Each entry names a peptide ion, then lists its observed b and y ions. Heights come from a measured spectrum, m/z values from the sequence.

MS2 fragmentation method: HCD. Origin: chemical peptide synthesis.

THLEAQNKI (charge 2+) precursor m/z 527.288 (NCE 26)
132.102 4% y1
239.114 100% b2
260.197 10% y2
352.198 32% b3
374.240 8% y3
461.741 15% b8^2
476.764 36% y8^2
481.241 18% b4
502.298 3% y4
552.278 16% b5
573.336 14% y5
680.336 26% b6
702.378 33% y6
794.379 25% b7
815.462 99% y7
922.474 6% b8

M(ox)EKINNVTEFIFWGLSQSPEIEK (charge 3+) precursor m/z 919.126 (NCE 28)
147.113 11% y1
276.155 7% y2
538.258 22% b9^2
611.792 25% b10^2
615.335 34% y5
637.325 7% y11^2
668.334 15% b11^2
702.367 24% y6
710.859 6% y12^2
830.425 11% y7
834.908 10% b13^2
845.419 11% b7
863.419 13% b14^2
917.457 40% y8
919.961 100% b15^2
946.466 7% b8
1030.542 15% y9
1075.509 10% b9
1087.563 49% y10
1273.642 27% y11
1335.661 15% b11
1420.711 15% y12
1482.730 11% b12

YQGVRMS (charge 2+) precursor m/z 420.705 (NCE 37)
106.050 3% y1
237.090 5% y2
292.129 2% b2
393.191 8% y3
492.260 6% y4
549.281 100% y5
677.340 29% y6